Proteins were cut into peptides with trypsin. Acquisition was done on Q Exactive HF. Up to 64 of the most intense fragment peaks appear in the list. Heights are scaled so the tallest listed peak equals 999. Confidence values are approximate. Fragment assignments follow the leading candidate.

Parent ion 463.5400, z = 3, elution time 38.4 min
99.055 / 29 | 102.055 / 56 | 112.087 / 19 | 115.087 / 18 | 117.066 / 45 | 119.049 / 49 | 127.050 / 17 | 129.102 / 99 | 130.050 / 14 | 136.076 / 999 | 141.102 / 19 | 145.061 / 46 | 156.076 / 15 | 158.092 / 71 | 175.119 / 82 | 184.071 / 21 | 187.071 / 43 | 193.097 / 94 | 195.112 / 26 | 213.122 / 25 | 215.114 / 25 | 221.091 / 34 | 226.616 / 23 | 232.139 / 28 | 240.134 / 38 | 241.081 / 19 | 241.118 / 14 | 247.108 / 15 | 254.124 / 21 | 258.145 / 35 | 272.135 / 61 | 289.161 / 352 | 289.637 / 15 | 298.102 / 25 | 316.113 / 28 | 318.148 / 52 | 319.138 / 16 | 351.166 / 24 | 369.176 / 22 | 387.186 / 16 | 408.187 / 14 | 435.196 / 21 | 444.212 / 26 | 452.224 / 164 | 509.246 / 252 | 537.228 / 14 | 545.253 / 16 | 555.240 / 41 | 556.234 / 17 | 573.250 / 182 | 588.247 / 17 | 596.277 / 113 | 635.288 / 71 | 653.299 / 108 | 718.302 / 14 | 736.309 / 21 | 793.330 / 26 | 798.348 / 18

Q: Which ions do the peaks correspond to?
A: 175.12: y1, 232.14: y2, 289.16: y3, 452.22: y4, 226.62: y4^2, 509.25: y5, 596.28: y6, 653.30: y7, 258.15: b2, 387.19: b3, 444.21: b4, 573.25: b5, 736.31: b6, 793.33: b7, 158.09: y1-NH3, 215.11: y2-NH3, 272.14: y3-NH3, 435.20: y4-NH3, 289.64: y6-H2O^2, 635.29: y7-H2O, 318.15: y7-H2O^2, 798.35: y8-H2O, 240.13: b2-H2O, 241.12: b2-NH3, 369.18: b3-H2O, 555.24: b5-H2O, 718.30: b6-H2O, 545.25: a5, 117.07: int(GS-CO), 127.05: int(GS-H2O), 145.06: int(GS), 187.07: int(EG), 193.10: int(YG-CO), 221.09: int(YG), 298.10: int(EEG-H2O), 316.11: int(EEG), 102.06: immonium E, 112.09: immonium R-NH3, 136.08: immonium Y

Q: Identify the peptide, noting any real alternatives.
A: KEEGEYGSGYGGR, probability 99%

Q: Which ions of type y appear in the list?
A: y1, y2, y3, y4, y5, y6 and y7.